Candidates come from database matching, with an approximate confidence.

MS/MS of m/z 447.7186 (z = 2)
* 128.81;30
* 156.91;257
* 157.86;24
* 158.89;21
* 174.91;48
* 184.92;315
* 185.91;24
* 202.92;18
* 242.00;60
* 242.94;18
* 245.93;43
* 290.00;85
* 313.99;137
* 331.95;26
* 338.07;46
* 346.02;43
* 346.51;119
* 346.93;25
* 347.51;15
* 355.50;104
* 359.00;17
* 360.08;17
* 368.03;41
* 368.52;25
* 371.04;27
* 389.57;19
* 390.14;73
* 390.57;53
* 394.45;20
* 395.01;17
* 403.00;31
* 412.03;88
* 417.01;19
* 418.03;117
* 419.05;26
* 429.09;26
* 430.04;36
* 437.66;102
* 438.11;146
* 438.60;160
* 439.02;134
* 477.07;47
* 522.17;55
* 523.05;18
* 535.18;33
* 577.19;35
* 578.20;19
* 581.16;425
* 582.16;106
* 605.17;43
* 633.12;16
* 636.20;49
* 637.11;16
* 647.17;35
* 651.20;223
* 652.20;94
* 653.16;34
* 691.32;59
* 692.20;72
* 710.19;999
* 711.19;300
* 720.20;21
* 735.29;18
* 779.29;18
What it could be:
1. ALEYQDR | almost certain, 99%
PTMs: none; Formula: C38H59N11O14; Calculated monoisotopic mass: 893.4243 Da; Intensity explained: 64%; Bond coverage: 6 of 6
Peak annotations: 156.91 (a2 or y1-H2O) | 174.91 (y1) | 184.92 (b2) | 290.00 (y2) | 313.99 (b3) | 346.51 (y5-H2O++) | 355.50 (y5++) | 412.03 (y6++) | 418.03 (y3) | 419.05 (y3 M+1) | 438.60 (parent-H2O++) | 477.07 (b4) | 577.19 (a5) | 581.16 (y4) | 582.16 (y4 M+1) | 605.17 (b5) | 710.19 (y5) | 711.19 (y5 M+1) | 720.20 (b6)

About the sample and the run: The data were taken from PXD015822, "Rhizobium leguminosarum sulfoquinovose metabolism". The biological material was derived from Rhizobium cf. leguminosarum. The sample: material: whole cell lysate; treatment: sulfoquinovose. Protein cleavage by trypsin. The spectra come from LTQ Orbitrap Elite, and fragmentation was by CID. MS2 resolution: low (0.5 m/z tolerance).